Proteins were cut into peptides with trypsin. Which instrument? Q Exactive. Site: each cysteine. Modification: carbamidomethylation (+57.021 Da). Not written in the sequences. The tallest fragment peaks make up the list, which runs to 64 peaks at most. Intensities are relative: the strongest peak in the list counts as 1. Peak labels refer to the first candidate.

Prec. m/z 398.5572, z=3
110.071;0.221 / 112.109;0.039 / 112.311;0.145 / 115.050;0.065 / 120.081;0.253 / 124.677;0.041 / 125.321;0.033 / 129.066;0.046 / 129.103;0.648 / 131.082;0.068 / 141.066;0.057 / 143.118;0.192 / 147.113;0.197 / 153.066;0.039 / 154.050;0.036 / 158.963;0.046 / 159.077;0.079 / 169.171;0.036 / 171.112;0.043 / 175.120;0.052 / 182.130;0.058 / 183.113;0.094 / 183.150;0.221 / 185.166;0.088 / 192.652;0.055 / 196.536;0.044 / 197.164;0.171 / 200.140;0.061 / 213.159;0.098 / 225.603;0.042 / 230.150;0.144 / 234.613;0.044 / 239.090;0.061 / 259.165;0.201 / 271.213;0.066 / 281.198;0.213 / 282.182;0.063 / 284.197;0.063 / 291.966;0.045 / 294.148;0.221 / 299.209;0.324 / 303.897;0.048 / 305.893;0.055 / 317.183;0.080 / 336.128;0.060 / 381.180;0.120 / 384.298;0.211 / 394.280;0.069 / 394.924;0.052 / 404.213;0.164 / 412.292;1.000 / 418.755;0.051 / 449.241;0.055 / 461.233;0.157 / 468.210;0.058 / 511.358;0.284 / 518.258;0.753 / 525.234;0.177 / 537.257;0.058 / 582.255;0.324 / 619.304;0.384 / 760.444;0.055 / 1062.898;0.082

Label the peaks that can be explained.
{"y1 +K": 147.113, "y2 +M(+15.99)": 294.148, "y3 +S": 381.180, "y4 +S": 468.210, "y4²⁺": 234.613, "y5 +G": 525.234, "y6 +G": 582.255, "b2 +KA": 200.140, "b3 +V": 299.209, "b4 +I": 412.292, "b5 +V": 511.358, "y1-H2O": 129.103, "y2-CH4SO": 230.150, "y3-CH4SO": 317.183, "y4-CH4SO": 404.213, "y4-H2O²⁺": 225.603, "y5-CH4SO": 461.233, "y6-CH4SO": 518.258, "y7-CH4SO": 619.304, "b2-H2O": 182.130, "b2-NH3": 183.113, "b3-H2O": 281.198, "b3-NH3": 282.182, "b4-H2O": 394.280, "a3": 271.213, "a4": 384.298, "int AVI": 284.197}

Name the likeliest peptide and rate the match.
KAVIVTGGSSM(+15.99)K 99%

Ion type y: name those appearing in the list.
y1, y2, y3, y4, y5 and y6.

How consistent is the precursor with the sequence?
By calculation the m/z is 398.5568, which means an error of +1.0 ppm.

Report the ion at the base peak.
The identity of the m/z 412.292 peak is b4: the first 4 residues (KAVI), charge 1+.

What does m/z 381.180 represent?
The peak at m/z 381.180 is assigned to y3, which represents the last 3 residues (SMK), charge 1+.